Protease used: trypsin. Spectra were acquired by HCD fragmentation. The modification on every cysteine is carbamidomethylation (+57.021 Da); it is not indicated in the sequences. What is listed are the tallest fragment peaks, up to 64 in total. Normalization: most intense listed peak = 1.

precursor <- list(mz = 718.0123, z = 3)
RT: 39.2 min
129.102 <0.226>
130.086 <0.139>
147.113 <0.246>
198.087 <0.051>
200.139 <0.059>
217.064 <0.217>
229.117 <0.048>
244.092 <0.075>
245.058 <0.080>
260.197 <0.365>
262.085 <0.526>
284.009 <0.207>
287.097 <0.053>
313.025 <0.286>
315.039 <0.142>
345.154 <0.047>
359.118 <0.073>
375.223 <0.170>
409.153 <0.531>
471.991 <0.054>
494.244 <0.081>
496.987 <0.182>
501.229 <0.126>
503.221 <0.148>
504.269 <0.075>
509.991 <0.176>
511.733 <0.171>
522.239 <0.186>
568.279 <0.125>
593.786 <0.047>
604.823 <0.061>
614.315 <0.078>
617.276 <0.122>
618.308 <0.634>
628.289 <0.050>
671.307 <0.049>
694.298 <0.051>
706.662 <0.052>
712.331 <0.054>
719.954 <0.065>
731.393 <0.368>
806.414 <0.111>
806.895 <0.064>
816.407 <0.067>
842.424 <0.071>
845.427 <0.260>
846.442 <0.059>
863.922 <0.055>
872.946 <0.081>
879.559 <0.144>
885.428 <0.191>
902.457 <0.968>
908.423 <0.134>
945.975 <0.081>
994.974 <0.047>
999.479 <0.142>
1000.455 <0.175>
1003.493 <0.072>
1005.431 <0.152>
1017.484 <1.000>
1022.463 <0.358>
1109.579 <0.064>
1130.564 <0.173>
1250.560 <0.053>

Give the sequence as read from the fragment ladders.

The precursor ion (m/z 718.0123, charge 3+) has a neutral mass of 2151.015 Da.

Start at 19.018 (water plus a proton) and follow the y series from the C-terminus:
y1 147.113: +128.095 = K
y2 260.197: +113.084 = L/I
y3 375.223: +115.026 = D
y4 504.269: +129.046 = E
y5 618.308: +114.039 = N
y6 731.393: +113.085 = L/I
y7 845.427: +114.034 = N
y8 902.457: +57.030 = G
y9 1017.484: +115.027 = D
y10 1130.564: +113.080 = L/I
The gap from the last y ion to the whole peptide (MH+) is 1021.46, which corresponds to a gap of unknown composition

For the b series, read from the N-terminus and start from a proton (1.007):
b2 262.085: +261.078 = a gap, perhaps C(+57.02) + T, or M(+15.99) + N
b3 409.153: +147.068 = F
b4 522.239: +113.086 = L/I
b(n) 908.423: +386.184 = a gap of unknown composition
b(n) 1022.463: +114.040 = N
b(n) 1250.560: +228.097 = a gap, perhaps D + L/I, or E + V, or M + P, or N + N

Together the steps give <gap 261.078>FL<gap 386.184>NLDGNLNEDLK, with each open stretch written as its mass. Any L could be I.

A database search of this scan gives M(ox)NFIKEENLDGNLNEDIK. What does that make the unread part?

The gap of 261.078 is M(ox)N, calculated 261.078.
The gap of 386.184 is KEE, calculated 386.180.
The whole peptide comes to 2151.015 Da, against 2151.015 measured.

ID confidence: 99%
Assigned peaks: y1-H2O = 129.102; y1-NH3 = 130.086; y1 = 147.113; b2-CH4SO = 198.087; int LD = 229.117; int EN = 244.092; b2-NH3 = 245.058; y2 = 260.197; b2 = 262.085; int DGN = 287.097; b3-CH4SO = 345.154; int NED = 359.118; y3 = 375.223; b3 = 409.153; a4 = 494.244; int KEEN = 501.229; b8-NH3++ = 503.221; y4 = 504.269; b8++ = 511.733; b4 = 522.239; b9++ = 568.279; b10-NH3++ = 617.276; y5 = 618.308; prec-NH3+++ = 712.331; y6 = 731.393; y14-H2O++ = 806.895; y7 = 845.427; y15-NH3++ = 863.922; y8-NH3 = 885.428; y8 = 902.457; b7 = 908.423; y16++ = 945.975; y9-H2O = 999.479; y9-NH3 = 1000.455; b8-NH3 = 1005.431; y9 = 1017.484; b8 = 1022.463; y10 = 1130.564; b10 = 1250.560